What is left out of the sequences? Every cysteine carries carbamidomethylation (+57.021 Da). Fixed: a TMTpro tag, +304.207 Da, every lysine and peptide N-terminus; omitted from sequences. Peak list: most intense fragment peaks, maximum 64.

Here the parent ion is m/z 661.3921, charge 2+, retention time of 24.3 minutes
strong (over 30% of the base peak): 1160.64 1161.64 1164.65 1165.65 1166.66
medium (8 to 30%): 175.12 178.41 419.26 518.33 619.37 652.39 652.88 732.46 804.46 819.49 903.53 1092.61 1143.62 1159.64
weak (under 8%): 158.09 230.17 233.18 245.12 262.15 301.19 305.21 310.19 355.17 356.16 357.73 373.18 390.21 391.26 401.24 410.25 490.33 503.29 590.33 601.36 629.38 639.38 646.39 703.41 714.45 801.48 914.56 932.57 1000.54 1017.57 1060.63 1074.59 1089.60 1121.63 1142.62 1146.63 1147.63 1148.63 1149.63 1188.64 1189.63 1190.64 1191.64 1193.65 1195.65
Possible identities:
  NVTISLQSR, 99%
Mods: only the fixed ones; Chemical formula: C50[13C]7H101N15[15N]2O18; Monoisotopic mass: 1320.7686 Da; Precursor error: +0.8 ppm; Matched intensity: 25%; Bond coverage: 8 of 8; Neutral mass: 1320.770 Da; Peptide ends: one end was not made by the enzyme
Fragment ions:
158.09,y1-NH3
175.12,y1
245.12,y2-NH3
262.15,y2
305.21,whole tag
373.18,y3-NH3
390.21,y3
391.26,a1
419.26,b1
490.33,a2
503.29,y4
518.33,b2
590.33,y5
601.36,b3-H2O
619.37,b3
652.39,precursor-H2O^2
652.88,precursor-NH3^2
703.41,y6
714.45,b4-H2O
732.46,b4
801.48,b5-H2O
804.46,y7
819.49,b5
903.53,y8
914.56,b6-H2O
932.57,b6
1060.63,b7

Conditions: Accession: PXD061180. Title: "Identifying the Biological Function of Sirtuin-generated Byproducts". Sample organism: Homo sapiens. Sample details: strain: HCT116; material: cell lysate; extract: soluble fraction after 48-58 °C heat gradient; multiplexed treatments: water control, O-acetyl-ADP-ribose, ADP-ribose, nicotinamide, NAD, AMP (1 mM each). enzyme=trypsin. MS2 spectra: HCD, acquired on Orbitrap Fusion Lumos.